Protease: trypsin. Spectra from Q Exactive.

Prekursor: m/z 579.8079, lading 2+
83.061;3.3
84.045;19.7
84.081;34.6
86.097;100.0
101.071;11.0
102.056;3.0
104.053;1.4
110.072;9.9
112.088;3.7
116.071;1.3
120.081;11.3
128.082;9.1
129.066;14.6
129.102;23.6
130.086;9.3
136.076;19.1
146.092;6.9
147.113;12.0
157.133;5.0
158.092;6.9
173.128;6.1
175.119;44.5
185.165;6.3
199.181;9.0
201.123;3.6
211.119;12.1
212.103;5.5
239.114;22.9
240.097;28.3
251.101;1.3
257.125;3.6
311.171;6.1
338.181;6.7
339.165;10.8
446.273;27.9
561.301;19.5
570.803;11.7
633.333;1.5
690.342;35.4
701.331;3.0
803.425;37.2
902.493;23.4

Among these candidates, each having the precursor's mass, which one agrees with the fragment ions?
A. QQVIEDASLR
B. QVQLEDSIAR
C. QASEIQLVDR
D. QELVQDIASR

A, QQVIEDASLR.

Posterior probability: 0.99
Fragment ions: immonium E-H2O 84.045; immonium L/I 86.097; a(1) 101.071; immonium E 102.056; immonium R-NH3 112.088; y(1)-NH3 158.092; SL-CO internal 173.128; y(1) 175.119; SL internal 201.123; b(2)-H2O 239.114; b(2)-NH3 240.097; b(2) 257.125; b(3)-H2O 338.181; b(3)-NH3 339.165; y(4) 446.273; y(5) 561.301; prec-H2O 2+ 570.803; y(6) 690.342; y(7) 803.425; y(8) 902.493